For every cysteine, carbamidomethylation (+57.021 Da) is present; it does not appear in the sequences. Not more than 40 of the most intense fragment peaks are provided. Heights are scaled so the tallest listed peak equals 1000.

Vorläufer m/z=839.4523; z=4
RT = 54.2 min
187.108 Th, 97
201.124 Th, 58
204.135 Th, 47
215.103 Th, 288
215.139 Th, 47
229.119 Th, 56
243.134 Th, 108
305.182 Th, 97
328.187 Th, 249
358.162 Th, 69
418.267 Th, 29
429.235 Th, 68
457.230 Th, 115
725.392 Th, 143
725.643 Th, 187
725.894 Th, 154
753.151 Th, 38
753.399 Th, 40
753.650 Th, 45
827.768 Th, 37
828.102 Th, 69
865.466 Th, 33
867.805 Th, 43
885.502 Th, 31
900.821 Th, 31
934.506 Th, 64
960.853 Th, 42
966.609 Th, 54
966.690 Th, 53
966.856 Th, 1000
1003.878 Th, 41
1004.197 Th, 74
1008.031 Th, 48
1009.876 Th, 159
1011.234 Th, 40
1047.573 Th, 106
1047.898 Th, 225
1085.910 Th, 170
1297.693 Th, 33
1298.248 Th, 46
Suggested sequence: VDLEPTVIDEVRTGTYRQLFHPEQLITGK
Certainty: 90%
Modified residues: none | Chemical formula: C150H240N40O47 | Calculated monoisotopic mass: 3353.7620 Da | Observed mass: 3353.780 Da | Stretches of unproven order: I8-T15, Y16-H21, P22-L25, G28-K29
Fragment ions:
  187.11 a2
  201.12 y4-17(2+)
  204.14 y2
  215.10 b2
  215.14 IT internal
  229.12 DL internal
  243.13 LE internal
  305.18 y3
  328.19 b3
  358.16 DLE internal
  418.27 y4
  429.24 a4
  457.23 b4
  725.39 b13-18(2+)
  725.89 b13-18(2+) M+1
  865.47 y14(2+)
  867.81 y22(3+)
  885.50 y8
  900.82 y23(3+)
  934.51 y24(3+)
  966.86 y25(3+)
  1009.88 y26(3+)
  1047.57 y27(3+)
  1047.90 y27(3+) M+1
  1085.91 y28(3+)

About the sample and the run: The sample is from Homo sapiens. Dissociation method: HCD.